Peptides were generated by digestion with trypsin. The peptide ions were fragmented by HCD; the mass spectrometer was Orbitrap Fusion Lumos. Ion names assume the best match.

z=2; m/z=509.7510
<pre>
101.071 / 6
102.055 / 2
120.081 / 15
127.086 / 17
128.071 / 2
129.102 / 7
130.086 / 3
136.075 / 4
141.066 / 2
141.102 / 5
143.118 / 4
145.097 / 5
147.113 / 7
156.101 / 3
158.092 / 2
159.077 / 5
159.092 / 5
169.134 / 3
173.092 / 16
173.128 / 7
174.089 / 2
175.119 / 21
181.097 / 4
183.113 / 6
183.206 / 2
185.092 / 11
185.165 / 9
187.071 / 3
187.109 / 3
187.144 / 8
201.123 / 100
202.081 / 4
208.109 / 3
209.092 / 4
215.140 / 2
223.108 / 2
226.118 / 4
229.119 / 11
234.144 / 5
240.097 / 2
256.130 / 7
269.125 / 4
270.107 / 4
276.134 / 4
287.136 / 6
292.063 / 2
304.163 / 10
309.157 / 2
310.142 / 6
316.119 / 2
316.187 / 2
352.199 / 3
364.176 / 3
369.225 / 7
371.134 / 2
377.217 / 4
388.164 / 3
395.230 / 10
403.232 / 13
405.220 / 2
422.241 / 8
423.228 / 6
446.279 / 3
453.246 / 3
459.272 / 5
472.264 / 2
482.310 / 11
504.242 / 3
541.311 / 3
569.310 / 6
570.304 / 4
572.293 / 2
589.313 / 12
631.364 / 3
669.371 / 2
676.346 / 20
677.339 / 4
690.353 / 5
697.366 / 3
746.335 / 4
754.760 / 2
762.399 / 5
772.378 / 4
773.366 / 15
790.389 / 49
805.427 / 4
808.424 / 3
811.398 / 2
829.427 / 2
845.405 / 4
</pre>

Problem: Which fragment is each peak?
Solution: 201.12: a2, 790.39: y6, 175.12: y1, 676.35: y5, 773.37: y6-NH3, 403.23: y3, 589.31: y4, 229.12: b2, 304.16: y2, 287.14: y2-NH3, 159.09: imm. W, 772.38: y6-H2O, 202.08: int NS, 388.16: int NSW, 102.06: imm. E, 572.29: y4-NH3, 174.09: int NS-CO, 158.09: y1-NH3

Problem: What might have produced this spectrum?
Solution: DINSWVER
Estimated probability: 0.99

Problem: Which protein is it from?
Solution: Serpin B10 (SERPINB10, P48595), residues 153 to 160.

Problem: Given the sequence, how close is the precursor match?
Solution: Using the theoretical m/z of 509.7513, one obtains an error of -0.5 ppm.